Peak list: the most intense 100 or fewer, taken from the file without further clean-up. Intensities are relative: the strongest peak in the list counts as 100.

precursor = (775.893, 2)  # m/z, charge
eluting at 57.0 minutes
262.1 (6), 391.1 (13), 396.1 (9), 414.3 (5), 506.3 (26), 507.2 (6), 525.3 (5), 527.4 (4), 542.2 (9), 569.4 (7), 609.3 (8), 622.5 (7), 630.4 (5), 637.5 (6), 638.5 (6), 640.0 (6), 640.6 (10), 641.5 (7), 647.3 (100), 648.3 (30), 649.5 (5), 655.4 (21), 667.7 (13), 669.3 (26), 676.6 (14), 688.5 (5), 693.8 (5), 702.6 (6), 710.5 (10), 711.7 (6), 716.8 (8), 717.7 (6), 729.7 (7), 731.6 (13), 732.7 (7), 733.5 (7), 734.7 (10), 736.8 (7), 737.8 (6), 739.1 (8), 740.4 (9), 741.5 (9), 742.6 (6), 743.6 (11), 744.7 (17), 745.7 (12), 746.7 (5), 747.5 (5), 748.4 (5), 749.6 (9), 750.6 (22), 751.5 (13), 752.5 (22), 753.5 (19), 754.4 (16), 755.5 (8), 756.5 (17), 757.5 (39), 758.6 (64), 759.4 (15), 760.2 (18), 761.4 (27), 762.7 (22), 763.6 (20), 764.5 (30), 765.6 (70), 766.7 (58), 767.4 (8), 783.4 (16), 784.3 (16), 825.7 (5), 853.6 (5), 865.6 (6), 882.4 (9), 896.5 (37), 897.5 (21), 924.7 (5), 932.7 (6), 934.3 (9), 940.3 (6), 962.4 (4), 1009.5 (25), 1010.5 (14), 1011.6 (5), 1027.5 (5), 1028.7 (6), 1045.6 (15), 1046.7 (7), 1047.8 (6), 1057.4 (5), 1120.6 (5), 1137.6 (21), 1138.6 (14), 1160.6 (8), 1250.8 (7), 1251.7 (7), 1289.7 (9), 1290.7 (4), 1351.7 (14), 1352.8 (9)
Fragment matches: 262.1 -> y2 +SR; 391.1 -> y3 +E; 506.3 -> y4 +D; 669.3 -> y5 +Y; 783.4 -> y6 +N; 896.5 -> y7 +L; 1009.5 -> y8 +L; 1137.6 -> y9 +Q; 569.4 -> y9++; 1250.8 -> y10 +L; 1351.7 -> y11 +T; 676.6 -> y11++; 414.3 -> b4; 542.2 -> b5 +Q; 655.4 -> b6 +L; 1045.6 -> b9 +LNY; 1160.6 -> b10 +D; 1289.7 -> b11 +E; 1120.6 -> y9-NH3; 525.3 -> b5-NH3; 637.5 -> b6-H2O; 750.6 -> b7-H2O; 865.6 -> b8-NH3; 507.2 -> y4 isotope; 897.5 -> y7 isotope; 1010.5 -> y8 isotope; 1046.7 -> b9 isotope; 1138.6 -> y9 isotope; 1251.7 -> y10 isotope; 1290.7 -> b11 isotope; 1352.8 -> y11 isotope
First choice: AQTLQLLNYDESR (99%)
Modifications: none | Molecular formula: C66H107N19O24 | Backbone bonds with an ion: 10 of 12 | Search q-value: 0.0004

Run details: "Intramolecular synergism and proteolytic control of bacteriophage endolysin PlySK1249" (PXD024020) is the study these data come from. Species listed for the study: Streptococcus agalactiae FSL S3-026 and Streptococcus dysgalactiae subsp. equisimilis SK1249. The protease used was trypsin. Fragments were measured at unit resolution, so match them within 0.5 m/z.